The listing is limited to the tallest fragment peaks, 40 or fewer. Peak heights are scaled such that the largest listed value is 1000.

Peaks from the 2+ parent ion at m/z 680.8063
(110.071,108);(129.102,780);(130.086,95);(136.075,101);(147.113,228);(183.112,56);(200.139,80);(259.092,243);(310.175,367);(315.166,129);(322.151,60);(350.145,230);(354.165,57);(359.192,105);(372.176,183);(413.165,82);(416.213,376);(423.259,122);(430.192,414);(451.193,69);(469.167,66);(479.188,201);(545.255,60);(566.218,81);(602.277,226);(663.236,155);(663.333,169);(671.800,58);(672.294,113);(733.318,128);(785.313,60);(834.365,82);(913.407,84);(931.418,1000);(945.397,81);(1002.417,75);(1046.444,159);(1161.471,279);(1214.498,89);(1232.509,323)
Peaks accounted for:
- y1 +K, 147.11
- y3 +PD, 359.19
- y4 +G, 416.21
- y5 +E, 545.26
- y6 +G, 602.28
- y7 +M, 733.32
- y8 +T, 834.37
- y9 +P, 931.42
- y10 +D, 1046.44
- y11 +D, 1161.47
- y12 +A, 1232.51
- b2 +KA, 200.14
- b3 +D, 315.17
- b4 +D, 430.19
- b9, 945.40
- b10 +G, 1002.42
- b12 +PD, 1214.50
- y1-18, 129.10
- y1-17, 130.09
- y9-18, 913.41
- b2-17, 183.11
- b4-17, 413.17
- prec-18^2, 671.80
- prec-17^2, 672.29
Shortlist:
#1 KADDPTMGEGPDK (99%)
Mods: none | Elemental formula: C55H89N15O23S | Calculated mass: 1359.5976 Da | Precursor mass error: +0.3 ppm | Cleavages seen: 11 of 12 | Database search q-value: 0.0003 | Precursor neutral mass: 1359.598 Da | Order not shown by the fragments: P11-D12

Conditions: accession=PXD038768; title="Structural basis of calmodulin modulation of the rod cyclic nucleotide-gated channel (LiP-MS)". Material from Bos taurus was analysed. Conditions of this sample: material: rod outer segment membranes. Enzymatic digestion was performed using trypsin. Instrument: Orbitrap Exploris 480 (fragmentation by HCD).